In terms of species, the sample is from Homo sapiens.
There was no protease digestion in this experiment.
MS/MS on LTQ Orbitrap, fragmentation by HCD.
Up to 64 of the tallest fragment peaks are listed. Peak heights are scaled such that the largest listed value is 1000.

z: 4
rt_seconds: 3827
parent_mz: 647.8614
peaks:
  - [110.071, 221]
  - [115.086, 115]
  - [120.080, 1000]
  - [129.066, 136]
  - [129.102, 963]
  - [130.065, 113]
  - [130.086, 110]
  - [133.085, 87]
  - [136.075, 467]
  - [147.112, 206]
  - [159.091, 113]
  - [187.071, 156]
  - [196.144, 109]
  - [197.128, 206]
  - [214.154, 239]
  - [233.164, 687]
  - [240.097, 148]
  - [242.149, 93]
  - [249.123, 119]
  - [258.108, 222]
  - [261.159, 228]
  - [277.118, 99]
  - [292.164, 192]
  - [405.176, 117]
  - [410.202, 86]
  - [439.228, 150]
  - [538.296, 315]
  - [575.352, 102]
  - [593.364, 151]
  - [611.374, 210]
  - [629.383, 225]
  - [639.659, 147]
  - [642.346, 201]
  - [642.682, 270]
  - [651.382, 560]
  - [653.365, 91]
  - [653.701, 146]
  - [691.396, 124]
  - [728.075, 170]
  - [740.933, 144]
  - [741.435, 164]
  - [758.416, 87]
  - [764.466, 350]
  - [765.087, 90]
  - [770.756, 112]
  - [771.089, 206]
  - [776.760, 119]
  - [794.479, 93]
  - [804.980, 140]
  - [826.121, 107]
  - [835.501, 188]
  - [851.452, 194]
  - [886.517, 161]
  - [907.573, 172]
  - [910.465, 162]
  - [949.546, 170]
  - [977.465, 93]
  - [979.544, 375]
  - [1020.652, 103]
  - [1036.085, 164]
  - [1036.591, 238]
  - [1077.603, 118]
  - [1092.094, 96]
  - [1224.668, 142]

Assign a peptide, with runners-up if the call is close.
LFEQLGEYKFQNALLVRYTKK, probability 99%

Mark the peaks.
y_1 (147.112); y_6 (794.479); y_7 (907.573); y_8 (1020.652); y_12^2 (740.933); y_13^2 (804.980); y_14^2 (886.517); y_16^2 (979.544); y_16^3 (653.365); y_17^2 (1036.085); y_19^3 (776.760); b_2 (261.159); y_1-H2O (129.102); y_1-NH3 (130.086); a_2 (233.164); internal FEQ (405.176); immonium F (120.080); immonium Y (136.075); y_16^3+i (653.701); y_12^2+i (741.435); y_17^2+i (1036.591)